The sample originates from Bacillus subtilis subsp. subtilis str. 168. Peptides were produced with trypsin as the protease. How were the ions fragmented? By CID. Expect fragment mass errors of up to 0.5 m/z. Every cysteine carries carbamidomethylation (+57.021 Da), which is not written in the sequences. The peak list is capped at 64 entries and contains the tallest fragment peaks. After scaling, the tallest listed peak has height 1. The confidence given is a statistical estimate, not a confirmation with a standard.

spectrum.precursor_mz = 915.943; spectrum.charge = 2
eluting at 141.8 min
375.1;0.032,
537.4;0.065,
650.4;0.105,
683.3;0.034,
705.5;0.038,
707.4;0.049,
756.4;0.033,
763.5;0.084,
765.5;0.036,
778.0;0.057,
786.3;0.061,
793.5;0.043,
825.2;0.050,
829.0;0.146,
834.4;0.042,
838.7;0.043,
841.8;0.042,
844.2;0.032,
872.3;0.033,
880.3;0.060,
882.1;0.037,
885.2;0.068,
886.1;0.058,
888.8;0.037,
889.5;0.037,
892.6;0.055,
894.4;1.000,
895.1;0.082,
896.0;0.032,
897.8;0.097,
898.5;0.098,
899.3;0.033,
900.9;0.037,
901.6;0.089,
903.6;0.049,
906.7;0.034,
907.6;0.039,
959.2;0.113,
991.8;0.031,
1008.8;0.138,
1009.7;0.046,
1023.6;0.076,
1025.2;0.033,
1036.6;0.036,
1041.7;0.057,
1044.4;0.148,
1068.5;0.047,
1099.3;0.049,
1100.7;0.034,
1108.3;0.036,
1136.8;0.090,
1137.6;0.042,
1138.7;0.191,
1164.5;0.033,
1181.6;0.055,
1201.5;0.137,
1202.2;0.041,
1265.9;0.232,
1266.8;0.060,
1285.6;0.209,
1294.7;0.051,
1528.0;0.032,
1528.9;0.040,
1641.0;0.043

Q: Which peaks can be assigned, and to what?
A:
537.4 y4
650.4 y5
763.5 y6
892.6 y7
1023.6 y8
1138.7 y9
1285.6 y10
707.4 y11++
1528.9 y12
793.5 y13++
829.0 y14++
1068.5 b9
1181.6 b10
1294.7 b11
1164.5 b10-NH3

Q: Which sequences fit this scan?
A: (carb)-MAGDKFDMEILNYIK
How sure: probable

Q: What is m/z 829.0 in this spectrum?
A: The identity of the m/z 829.0 peak is y14++: the last 14 residues (AGDKFDMEILNYIK), charge 2+.

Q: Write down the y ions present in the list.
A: y4, y5, y6, y7, y8, y9, y10, y11, y12, y13 and y14.

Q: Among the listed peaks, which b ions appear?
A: b9, b10 and b11.